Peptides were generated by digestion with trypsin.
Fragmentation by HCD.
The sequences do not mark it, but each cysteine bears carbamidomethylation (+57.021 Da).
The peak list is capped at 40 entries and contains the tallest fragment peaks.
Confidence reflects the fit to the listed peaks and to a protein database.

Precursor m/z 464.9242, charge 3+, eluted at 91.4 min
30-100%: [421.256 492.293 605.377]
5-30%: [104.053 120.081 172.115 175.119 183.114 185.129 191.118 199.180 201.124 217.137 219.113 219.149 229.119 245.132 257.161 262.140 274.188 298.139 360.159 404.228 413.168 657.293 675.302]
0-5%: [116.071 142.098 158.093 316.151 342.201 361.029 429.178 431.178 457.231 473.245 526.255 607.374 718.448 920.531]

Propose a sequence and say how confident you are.
MLDLDSLIAFVR (almost certain, 99%)

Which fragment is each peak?
492.293 y4, 605.377 y5, 421.256 y3, 175.119 y1, 201.124 int SL, 120.081 F immonium, 360.159 b3, 217.137 a2, 229.119 int LD, 104.053 M immonium, 257.161 y2-NH3, 274.188 y2, 245.132 b2, 219.113 int AF, 191.118 int AF-CO, 298.139 int LDS-H2O, 657.293 b6-H2O, 675.302 b6, 404.228 y3-NH3, 185.129 int IA, 183.114 int SL-H2O, 316.151 int LDS, 158.093 y1-NH3, 457.231 int LDLD, 431.178 int DLDS, 473.245 b4, 342.201 int LDL

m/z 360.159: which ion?
m/z 360.159 is identified as b3, representing the first 3 residues (MLD), charge 1+.

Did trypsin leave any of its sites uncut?
None were missed.

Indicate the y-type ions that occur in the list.
y1, y2, y3, y4 and y5.